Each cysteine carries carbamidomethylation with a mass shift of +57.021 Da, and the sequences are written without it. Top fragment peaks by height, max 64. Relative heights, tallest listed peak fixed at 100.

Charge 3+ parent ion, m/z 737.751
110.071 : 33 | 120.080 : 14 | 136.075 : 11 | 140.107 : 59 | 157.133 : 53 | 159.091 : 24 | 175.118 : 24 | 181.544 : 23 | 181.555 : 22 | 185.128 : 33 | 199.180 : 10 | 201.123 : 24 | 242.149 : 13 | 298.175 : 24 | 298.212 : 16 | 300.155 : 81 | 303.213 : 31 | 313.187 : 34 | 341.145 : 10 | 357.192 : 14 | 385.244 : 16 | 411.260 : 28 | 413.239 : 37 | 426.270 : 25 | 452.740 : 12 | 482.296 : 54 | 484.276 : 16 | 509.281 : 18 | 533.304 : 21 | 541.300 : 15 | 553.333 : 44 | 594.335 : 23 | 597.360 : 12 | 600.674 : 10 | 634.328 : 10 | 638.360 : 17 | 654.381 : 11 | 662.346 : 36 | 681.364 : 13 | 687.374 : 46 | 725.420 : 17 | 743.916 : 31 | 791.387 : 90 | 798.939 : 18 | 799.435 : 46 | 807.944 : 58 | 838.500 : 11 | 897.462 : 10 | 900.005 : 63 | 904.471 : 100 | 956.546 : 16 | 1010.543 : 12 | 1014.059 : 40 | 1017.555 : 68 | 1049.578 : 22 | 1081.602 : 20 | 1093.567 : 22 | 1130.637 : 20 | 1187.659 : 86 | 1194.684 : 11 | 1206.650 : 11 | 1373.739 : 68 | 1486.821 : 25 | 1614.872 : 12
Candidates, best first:
* LADLK[+56.0262]QLWGLLIEETEKR (90%)
Modifications: propionylation on K5; Molecular formula: C101H167N25O30; Calculated mass: 2210.2311 Da; Share of listed intensity explained: 76%; Protein match: Spectrin beta chain, non-erythrocytic 1 (SPTBN1, Q01082); Residues: 1567-1584
Peaks accounted for: 175.118 (y1+), 303.213 (y2+), 533.304 (y4+), 662.346 (y5+), 791.387 (y6+), 904.471 (y7+), 452.740 (y7++), 1017.555 (y8+), 509.281 (y8++), 1130.637 (y9+), 1187.659 (y10+), 594.335 (y10++), 1373.739 (y11+), 687.374 (y11++), 1486.821 (y12+), 743.916 (y12++), 1614.872 (y13+), 807.944 (y13++), 900.005 (y14++), 956.546 (y15++), 1014.059 (y16++), 1049.578 (y17++), 185.128 (b2+), 300.155 (b3+), 413.239 (b4+), 597.360 (b5+), 725.420 (b6+), 838.500 (b7+), 1081.602 (b9+), 541.300 (b9++), 1194.684 (b10+), 798.939 (y13-H2O++), 799.435 (y13-NH3++), 1010.543 (b17-NH3++), 157.133 (a2+), 385.244 (a4+), 242.149 (internal QL), 298.212 (internal LK[+56.0262]), 313.187 (internal K[+56.0262]Q), 357.192 (internal LWG), 426.270 (internal LK[+56.0262]Q), 484.276 (internal ADLK[+56.0262]), 159.091 (W immonium)

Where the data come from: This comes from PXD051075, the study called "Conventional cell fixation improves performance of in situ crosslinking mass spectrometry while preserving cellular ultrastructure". The study's record names Escherichia coli and Homo sapiens. Sample conditions: strain: A549; material: cells; treatment: 4% formaldehyde fixation; dose: 1 mM labeling reagent; time: 30 min labeling; medium: Ham's F-12K with 10% FBS. Protease used: trypsin. Run on Orbitrap Eclipse, fragmented with HCD.